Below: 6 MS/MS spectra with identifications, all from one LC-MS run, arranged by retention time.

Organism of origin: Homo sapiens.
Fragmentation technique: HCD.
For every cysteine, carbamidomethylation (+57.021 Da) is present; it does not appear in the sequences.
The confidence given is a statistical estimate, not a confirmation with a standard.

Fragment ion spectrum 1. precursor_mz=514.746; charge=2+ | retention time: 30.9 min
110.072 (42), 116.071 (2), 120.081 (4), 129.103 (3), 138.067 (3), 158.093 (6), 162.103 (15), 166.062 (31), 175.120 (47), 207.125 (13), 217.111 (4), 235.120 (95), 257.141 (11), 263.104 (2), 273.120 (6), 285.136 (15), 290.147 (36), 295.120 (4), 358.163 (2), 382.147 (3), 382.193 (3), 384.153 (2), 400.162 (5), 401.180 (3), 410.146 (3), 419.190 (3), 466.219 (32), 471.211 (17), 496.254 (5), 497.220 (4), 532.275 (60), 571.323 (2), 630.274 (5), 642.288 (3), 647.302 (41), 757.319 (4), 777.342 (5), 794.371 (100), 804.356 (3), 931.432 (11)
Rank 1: PHFDLEDR - 99%
Precursor neutral mass: 1027.477 Da
Annotation:
  175.120 y1
  290.147 y2
  419.190 y3
  532.275 y4
  647.302 y5
  794.371 y6
  931.432 y7
  466.219 y7²⁺
  235.120 b2
  382.193 b3
  497.220 b4
  158.093 y1-NH3
  273.120 y2-NH3
  401.180 y3-H2O
  630.274 y5-NH3
  777.342 y6-NH3
  217.111 b2-H2O
  207.125 a2
  257.141 HF-CO internal
  263.104 FD internal
  285.136 HF internal
  358.163 DLE internal
  400.162 HFD internal
  110.072 immonium H
  120.081 immonium F

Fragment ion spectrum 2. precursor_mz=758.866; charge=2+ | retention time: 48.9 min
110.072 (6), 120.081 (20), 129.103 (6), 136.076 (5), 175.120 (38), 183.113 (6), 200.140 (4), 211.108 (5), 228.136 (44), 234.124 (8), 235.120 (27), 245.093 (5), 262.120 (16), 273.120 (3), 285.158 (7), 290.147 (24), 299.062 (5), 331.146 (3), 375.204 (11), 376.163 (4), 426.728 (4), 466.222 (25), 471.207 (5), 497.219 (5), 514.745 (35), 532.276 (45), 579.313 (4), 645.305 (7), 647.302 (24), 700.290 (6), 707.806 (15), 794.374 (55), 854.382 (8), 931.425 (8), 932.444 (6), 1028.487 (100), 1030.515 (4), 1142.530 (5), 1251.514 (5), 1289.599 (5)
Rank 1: INFNPHFDLEDR - 99%
Precursor neutral mass: 1515.717 Da
Annotation:
  175.120 y1
  290.147 y2
  532.276 y4
  647.302 y5
  794.374 y6
  931.425 y7
  466.222 y7²⁺
  1028.487 y8
  514.745 y8²⁺
  1142.530 y9
  1289.599 y10
  645.305 y10²⁺
  228.136 b2
  375.204 b3
  273.120 y2-NH3
  211.108 b2-NH3
  200.140 a2
  234.124 NF-CO internal
  235.120 PH internal
  262.120 NF internal
  376.163 NFN internal
  497.219 PHFD internal
  110.072 immonium H
  120.081 immonium F

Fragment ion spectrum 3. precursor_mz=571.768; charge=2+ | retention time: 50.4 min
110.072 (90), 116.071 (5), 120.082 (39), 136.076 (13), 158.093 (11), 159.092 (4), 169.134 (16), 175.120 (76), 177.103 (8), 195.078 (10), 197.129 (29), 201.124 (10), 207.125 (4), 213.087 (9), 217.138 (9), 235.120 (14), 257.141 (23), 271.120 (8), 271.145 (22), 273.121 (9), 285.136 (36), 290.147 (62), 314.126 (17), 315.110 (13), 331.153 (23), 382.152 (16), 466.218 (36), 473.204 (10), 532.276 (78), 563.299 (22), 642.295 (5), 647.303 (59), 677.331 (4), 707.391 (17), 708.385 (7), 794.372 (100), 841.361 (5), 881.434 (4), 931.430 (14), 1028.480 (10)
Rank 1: NPHFDLEDR - 99%
Precursor neutral mass: 1141.521 Da
Annotation:
  175.120 y1
  290.147 y2
  532.276 y4
  647.303 y5
  794.372 y6
  931.430 y7
  466.218 y7²⁺
  1028.480 y8
  158.093 y1-NH3
  273.121 y2-NH3
  195.078 b2-NH3
  331.153 b3-H2O
  207.125 PH-CO internal
  235.120 PH internal
  257.141 HF-CO internal
  285.136 HF internal
  110.072 immonium H
  120.082 immonium F

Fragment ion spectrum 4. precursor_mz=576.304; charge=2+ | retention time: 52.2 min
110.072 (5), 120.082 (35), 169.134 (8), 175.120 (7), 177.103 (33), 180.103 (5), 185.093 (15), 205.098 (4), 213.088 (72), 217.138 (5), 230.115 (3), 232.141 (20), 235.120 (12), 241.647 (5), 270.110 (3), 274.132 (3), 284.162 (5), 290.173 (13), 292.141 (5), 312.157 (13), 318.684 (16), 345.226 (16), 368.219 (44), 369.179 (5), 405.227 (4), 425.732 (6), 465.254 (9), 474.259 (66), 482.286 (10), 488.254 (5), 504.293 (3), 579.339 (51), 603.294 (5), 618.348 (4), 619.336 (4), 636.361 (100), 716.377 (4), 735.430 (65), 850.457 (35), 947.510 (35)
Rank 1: GFPDVGPHIGR - 99%
Precursor neutral mass: 1150.593 Da
Annotation:
  175.120 y1
  232.141 y2
  345.226 y3
  482.286 y4
  579.339 y5
  290.173 y5²⁺
  636.361 y6
  318.684 y6²⁺
  735.430 y7
  368.219 y7²⁺
  850.457 y8
  425.732 y8²⁺
  947.510 y9
  474.259 y9²⁺
  205.098 b2
  465.254 y4-NH3
  619.336 y6-NH3
  177.103 a2
  185.093 PD-CO internal
  213.088 PD internal
  235.120 PH internal
  292.141 GPH internal
  312.157 PDV internal
  369.179 PDVG internal
  405.227 GPHI internal
  603.294 PDVGPH internal
  110.072 immonium H
  120.082 immonium F

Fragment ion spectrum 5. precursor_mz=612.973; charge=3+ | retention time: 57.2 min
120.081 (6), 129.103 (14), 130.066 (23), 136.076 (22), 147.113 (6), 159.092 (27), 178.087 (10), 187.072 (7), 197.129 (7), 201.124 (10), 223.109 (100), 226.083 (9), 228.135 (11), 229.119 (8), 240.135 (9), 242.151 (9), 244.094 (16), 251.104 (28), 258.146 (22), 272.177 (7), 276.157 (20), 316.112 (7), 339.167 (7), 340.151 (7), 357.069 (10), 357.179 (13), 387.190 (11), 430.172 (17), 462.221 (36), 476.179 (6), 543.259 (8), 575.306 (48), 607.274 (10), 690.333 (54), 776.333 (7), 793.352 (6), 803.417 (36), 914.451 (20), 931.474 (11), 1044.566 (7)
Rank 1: SYINEWLQIDLGEEK - 99%
Precursor neutral mass: 1835.897 Da
Annotation:
  147.113 y1
  276.157 y2
  462.221 y4
  575.306 y5
  690.333 y6
  803.417 y7
  931.474 y8
  1044.566 y9
  251.104 b2
  607.274 b5
  793.352 b6
  129.103 y1-H2O
  258.146 y2-H2O
  387.190 y3-H2O
  914.451 y8-NH3
  776.333 b6-NH3
  223.109 a2
  187.072 GE internal
  201.124 ID-CO internal
  226.083 NE-H2O internal
  228.135 IN internal
  229.119 ID internal
  242.151 LQ internal
  244.094 NE internal
  316.112 GEE internal
  339.167 INE-H2O internal
  357.179 INE internal
  430.172 NEW internal
  543.259 INEW internal
  136.076 immonium Y
  159.092 immonium W

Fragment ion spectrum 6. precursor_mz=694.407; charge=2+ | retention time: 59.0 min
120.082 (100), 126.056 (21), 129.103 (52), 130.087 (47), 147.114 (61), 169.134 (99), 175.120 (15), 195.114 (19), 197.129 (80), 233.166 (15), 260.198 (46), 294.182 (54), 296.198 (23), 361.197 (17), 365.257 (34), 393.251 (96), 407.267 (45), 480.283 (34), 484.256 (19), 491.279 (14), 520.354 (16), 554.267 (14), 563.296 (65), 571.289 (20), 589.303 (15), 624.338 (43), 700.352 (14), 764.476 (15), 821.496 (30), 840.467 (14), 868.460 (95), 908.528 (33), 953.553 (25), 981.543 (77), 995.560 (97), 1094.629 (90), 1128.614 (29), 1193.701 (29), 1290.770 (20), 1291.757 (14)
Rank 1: PPVVSSGPFLFIK - 99%
Precursor neutral mass: 1386.799 Da
Annotation:
  147.114 y1
  260.198 y2
  407.267 y3
  520.354 y4
  764.476 y6
  821.496 y7
  908.528 y8
  995.560 y9
  1094.629 y10
  1193.701 y11
  195.114 b2
  294.182 b3
  393.251 b4
  480.283 b5
  624.338 b7
  868.460 b9
  981.543 b10
  1128.614 b11
  129.103 y1-H2O
  130.087 y1-NH3
  365.257 a4
  840.467 a9
  953.553 a10
  169.134 PV-CO internal
  197.129 PV internal
  296.198 PVV internal
  120.082 immonium F